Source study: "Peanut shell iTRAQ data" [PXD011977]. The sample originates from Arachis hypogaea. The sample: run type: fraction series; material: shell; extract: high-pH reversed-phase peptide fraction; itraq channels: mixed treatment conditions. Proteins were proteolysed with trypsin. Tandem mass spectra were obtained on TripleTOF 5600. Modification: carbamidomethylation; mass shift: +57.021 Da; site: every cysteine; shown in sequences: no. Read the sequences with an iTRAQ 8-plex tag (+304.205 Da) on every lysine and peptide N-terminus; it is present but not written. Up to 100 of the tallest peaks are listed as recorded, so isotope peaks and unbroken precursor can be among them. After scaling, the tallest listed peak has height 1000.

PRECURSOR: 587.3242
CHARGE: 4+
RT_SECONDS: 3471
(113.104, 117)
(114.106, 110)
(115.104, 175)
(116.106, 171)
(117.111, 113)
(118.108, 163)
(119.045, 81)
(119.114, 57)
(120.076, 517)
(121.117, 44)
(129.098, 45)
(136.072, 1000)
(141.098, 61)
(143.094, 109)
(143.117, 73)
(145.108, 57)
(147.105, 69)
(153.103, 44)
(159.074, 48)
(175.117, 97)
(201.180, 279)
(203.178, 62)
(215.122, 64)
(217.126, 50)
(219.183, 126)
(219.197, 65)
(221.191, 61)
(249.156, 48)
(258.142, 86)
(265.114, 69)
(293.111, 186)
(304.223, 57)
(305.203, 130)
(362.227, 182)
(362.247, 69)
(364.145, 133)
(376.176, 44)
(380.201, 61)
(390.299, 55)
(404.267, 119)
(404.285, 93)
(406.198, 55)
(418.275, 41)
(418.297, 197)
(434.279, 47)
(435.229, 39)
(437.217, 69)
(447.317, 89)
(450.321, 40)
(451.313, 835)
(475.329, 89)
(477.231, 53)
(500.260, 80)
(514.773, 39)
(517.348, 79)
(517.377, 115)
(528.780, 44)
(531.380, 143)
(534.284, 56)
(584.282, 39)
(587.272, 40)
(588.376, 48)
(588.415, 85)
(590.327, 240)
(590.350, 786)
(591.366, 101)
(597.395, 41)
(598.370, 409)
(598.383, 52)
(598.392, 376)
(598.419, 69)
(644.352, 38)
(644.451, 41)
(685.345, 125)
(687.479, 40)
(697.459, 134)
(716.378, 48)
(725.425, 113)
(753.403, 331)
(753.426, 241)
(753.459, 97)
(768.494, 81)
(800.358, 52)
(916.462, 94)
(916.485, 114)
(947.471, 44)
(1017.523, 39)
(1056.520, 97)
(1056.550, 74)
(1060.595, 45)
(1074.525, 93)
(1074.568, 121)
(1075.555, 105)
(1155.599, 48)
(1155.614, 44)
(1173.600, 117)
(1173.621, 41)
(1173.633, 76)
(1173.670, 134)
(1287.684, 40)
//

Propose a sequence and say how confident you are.
1) GLDYYTGVIYEAVFK, 99%

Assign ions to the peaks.
451.313 y(1) | 590.350 b(3) | 753.403 b(4) | 362.227 b(1) | 115.104 reporter | 116.106 reporter | 118.108 reporter | 697.459 y(3) | 1173.670 y(7) | 364.145 internal YEA | 113.104 reporter | 1173.600 b(8) | 117.111 reporter | 114.106 reporter | 1056.520 b(7)-H2O | 916.462 b(5) | 1074.525 b(7) | 447.317 a(2) | 258.142 internal TGV | 768.494 y(4) | 1173.633 prec 2+ | 119.114 reporter | 477.231 internal IYEA | 598.383 y(2) | 1155.599 b(8)-H2O | 1060.595 y(6) | 121.117 reporter | 1017.523 b(6)

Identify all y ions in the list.
y1, y2, y3, y4, y6 and y7.

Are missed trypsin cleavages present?
None were missed.

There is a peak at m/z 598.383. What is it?
m/z: 598.383 | Ion: y(2) | Description: the last 2 residues (FK), charge 1+

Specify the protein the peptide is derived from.
Histidine--tRNA ligase, cytoplasmic (Ahy_A04g021479, A0A445DKF6), residues 711 to 725; the same sequence is also encoded elsewhere (other genes: 1).